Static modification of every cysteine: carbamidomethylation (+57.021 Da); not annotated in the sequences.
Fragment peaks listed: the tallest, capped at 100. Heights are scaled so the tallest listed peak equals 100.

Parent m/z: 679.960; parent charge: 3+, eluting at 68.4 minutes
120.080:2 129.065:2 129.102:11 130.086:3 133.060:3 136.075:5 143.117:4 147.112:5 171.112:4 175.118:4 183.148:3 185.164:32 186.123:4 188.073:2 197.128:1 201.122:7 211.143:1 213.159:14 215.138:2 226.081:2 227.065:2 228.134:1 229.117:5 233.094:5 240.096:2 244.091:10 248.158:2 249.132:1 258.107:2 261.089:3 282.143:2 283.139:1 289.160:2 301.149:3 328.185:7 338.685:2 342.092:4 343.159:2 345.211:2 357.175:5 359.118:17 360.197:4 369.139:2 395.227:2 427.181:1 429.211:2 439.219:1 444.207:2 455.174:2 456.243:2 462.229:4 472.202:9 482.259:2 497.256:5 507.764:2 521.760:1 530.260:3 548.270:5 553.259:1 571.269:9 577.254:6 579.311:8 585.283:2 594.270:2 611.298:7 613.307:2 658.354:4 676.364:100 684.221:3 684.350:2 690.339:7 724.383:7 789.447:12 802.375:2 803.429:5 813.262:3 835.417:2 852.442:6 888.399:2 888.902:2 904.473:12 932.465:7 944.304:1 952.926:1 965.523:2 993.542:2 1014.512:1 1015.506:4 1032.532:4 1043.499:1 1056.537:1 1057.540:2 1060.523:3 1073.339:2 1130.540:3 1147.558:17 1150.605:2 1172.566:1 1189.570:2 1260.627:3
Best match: MEGDLNEMEIQLNHANR, carrying an aluminium ion in place of three protons (+23.958 Da) at an undetermined site, 40%
Neutral mass: 2036.858 Da
Peak identities: 611.298: y5+, 724.383: y6+, 852.442: y7+, 497.256: y4+, 233.094: a2+, 175.118: y1+, 360.197: y3+, 261.089: b2+, 813.262: b7+, 684.221: b6+, 594.270: y5-NH3+, 613.307: y10++, 1073.339: b9+, 289.160: y2+, 835.417: y7-NH3+, 965.523: y8+, 944.304: b8+, 249.132: y4++

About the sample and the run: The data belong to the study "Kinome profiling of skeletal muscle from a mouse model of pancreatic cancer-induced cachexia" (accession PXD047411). Origin (species): Mus musculus. The study examines how pancreatic cancer-induced cachexia changes the active kinome of skeletal muscle. Mice received orthotopic pancreatic cancer cells or a sham surgery. Quadriceps muscle was collected when tumour-bearing mice showed cachexia and was profiled by kinase inhibitor bead enrichment and LC-MS/MS. Enzymatic digestion was performed using trypsin. Fragmentation was carried out by HCD, with Q Exactive HF as the instrument.